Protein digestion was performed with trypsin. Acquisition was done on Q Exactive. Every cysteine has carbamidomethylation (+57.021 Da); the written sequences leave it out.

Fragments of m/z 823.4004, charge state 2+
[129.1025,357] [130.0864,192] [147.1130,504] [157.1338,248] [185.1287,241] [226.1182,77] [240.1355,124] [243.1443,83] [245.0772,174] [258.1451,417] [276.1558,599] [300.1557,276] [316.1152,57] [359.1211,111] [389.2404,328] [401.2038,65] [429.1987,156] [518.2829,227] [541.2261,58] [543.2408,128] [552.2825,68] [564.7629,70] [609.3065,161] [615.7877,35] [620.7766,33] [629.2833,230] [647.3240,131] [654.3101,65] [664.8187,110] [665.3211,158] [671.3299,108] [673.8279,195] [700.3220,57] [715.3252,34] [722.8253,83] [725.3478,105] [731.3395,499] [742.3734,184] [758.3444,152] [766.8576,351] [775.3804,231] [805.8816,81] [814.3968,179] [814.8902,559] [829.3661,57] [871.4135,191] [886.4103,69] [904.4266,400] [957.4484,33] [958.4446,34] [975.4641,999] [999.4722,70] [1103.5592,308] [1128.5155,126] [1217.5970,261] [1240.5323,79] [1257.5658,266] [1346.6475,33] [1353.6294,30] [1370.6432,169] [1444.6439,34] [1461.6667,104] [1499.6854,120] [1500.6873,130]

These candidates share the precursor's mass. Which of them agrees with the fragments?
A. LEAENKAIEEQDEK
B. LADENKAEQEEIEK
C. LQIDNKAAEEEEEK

The peptide is LADENKAEQEEIEK (B).

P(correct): 0.99
Ion assignments:
147.1130 y1
276.1558 y2
389.2404 y3
518.2829 y4
647.3240 y5
775.3804 y6
904.4266 y7
975.4641 y8
1103.5592 y9
552.2825 y9^2
1217.5970 y10
609.3065 y10^2
1346.6475 y11
673.8279 y11^2
1461.6667 y12
731.3395 y12^2
766.8576 y13^2
185.1287 b2
300.1557 b3
429.1987 b4
543.2408 b5
671.3299 b6
742.3734 b7
871.4135 b8
999.4722 b9
1128.5155 b10
564.7629 b10^2
1257.5658 b11
629.2833 b11^2
1370.6432 b12
1499.6854 b13
129.1025 y1-18
130.0864 y1-17
258.1451 y2-18
886.4103 y7-18
957.4484 y8-18
958.4446 y8-17
664.8187 y11-18^2
1444.6439 y12-17
722.8253 y12-17^2
654.3101 b6-17
725.3478 b7-17
1240.5323 b11-17
620.7766 b11-17^2
1353.6294 b12-17
157.1338 a2
401.2038 a4
814.3968 parent-18^2
814.8902 parent-17^2
243.1443 int NK
245.0772 int DE
316.1152 int ADE
359.1211 int DEN
665.3211 y11-18^2 iso1
1500.6873 b13 iso1